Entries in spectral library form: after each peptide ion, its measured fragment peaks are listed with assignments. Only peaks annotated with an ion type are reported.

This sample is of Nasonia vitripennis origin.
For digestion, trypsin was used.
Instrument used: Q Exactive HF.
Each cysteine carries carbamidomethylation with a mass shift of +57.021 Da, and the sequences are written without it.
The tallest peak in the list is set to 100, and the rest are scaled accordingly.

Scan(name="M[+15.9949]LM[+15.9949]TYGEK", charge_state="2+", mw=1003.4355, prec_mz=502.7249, peak_mz=[74.061,84.045,84.081,86.097,101.108,102.055,104.053,129.102,130.086,136.075,147.112,197.128,233.131,258.145,261.126,276.156,333.177,344.163,429.206,470.725,496.239,597.287,680.322,744.321,793.407,857.410], y=[30,13,37,59,3,13,3,100,28,14,75,12,66,6,14,6,24,7,12,27,16,31,27,32,3,8], label=["immonium T","immonium E-18","immonium K-17","immonium L/I","immonium K","immonium E","immonium M","y1-18","y1-17","immonium Y","y1","b2-64","a2","y2-18","b2","y2","y3","b3-64","y7(2+)","prec-64(2+)","y4","y5","y6-64","y6","y7-64","y7"])
Estimated confidence: 99%

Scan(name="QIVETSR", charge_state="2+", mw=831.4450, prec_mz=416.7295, peak_mz=[72.081,74.061,84.044,86.097,101.071,102.055,112.087,158.092,161.092,171.076,175.119,185.165,189.086,213.159,214.154,224.138,242.149,262.150,296.158,363.197,407.724,474.230,492.241,591.309], y=[59,18,10,100,4,6,7,7,30,3,56,21,26,6,26,22,8,9,4,32,73,16,47,50], label=["immonium V","immonium T","immonium E-18","immonium L/I","a1","immonium E","immonium R-17","y1-17","int. TS-28","int. TS-18","y1","int. IV-28","int. TS","int. IV","a2","b2-18","b2","y2","y5(2+)","y3","prec-18(2+)","y4-18","y4","y5"])
Estimated confidence: 99%